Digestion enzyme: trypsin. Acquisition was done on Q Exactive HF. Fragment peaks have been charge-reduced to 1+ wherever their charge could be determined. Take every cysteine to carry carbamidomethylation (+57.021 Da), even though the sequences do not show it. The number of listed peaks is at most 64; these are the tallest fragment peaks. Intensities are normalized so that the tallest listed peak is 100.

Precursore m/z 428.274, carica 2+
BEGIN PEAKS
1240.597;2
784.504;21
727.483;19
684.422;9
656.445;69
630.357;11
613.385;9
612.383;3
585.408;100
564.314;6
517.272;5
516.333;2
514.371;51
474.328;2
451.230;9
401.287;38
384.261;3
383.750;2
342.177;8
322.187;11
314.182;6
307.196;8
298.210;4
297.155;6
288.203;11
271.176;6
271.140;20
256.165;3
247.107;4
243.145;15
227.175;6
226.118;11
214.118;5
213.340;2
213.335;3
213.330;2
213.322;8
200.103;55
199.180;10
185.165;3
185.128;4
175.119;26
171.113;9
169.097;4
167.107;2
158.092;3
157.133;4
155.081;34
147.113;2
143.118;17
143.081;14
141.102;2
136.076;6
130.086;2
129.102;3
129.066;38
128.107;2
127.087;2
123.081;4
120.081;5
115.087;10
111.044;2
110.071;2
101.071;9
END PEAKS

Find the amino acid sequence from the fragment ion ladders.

Precursor m/z 428.274, charge 2+, neutral mass 854.533 Da.

y-ion series, C-terminus onward, starting at 19.018 (water plus a proton):
y1 175.119: +156.101 = R
y2 288.203: +113.084 = L/I
y3 401.287: +113.084 = L/I
y4 514.371: +113.084 = L/I
y5 585.408: +71.037 = A
y6 656.445: +71.037 = A
y7 727.483: +71.038 = A
y8 784.504: +57.021 = G
From the last y ion to the intact peptide (MH+): 71.04 = A

b series read N-terminus first; origin at a proton (1.007):
b? 129.066: +128.059 = possibly Q, or A + G (order not shown)
b? 200.103: +71.037 = A
b? 271.140: +71.037 = A
b? 342.177: +71.037 = A

The matched sequence, AGAAAILIR, has a theoretical mass of 854.534 Da. These steps cannot tell L from I.

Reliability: 99%
Marked peaks: 585.41 (y5), 656.45 (y6), 200.10 (b3), 514.37 (y4), 401.29 (y3), 129.07 (b2), 175.12 (y1), 784.50 (y8), 271.14 (b4), 727.48 (y7), 243.15 (a4), 143.08 (internal-AA), 288.20 (y2), 199.18 (internal-IL-28), 115.09 (internal-AA-28), 101.07 (a2), 342.18 (b5), 271.18 (y2-17), 227.18 (internal-IL), 314.18 (a5), 214.12 (internal-AAA), 298.21 (internal-AIL), 185.13 (internal-AI), 157.13 (internal-AI-28), 384.26 (y3-17), 256.17 (internal-AAI), 158.09 (y1-17)